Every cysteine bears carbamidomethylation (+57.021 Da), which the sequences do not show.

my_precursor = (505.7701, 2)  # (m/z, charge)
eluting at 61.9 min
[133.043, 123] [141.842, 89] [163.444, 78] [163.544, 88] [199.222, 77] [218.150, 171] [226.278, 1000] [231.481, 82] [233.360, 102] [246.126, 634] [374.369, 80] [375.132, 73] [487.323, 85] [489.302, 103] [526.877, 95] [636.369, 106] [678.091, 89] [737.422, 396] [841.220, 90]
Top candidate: CITFTGIAK (firm, 99%)
Mods: only the fixed ones
Explained intensity: 43%
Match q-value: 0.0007
Peak labels:
218.15,y2 +AK
489.30,y5 +TGI
636.37,y6 +F
737.42,y7 +T
133.04,a1
246.13,a2

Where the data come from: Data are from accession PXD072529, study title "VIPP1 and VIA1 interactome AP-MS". Species in the dataset: Synechocystis sp. PCC 6803 and Chlamydomonas reinhardtii. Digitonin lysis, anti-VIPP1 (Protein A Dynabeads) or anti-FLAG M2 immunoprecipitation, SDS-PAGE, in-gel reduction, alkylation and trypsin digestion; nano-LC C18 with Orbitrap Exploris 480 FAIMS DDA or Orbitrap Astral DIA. Sample conditions: extract: co-immunoprecipitation eluate, in-gel trypsin digest. For digestion, trypsin was used. The method of fragmentation was HCD.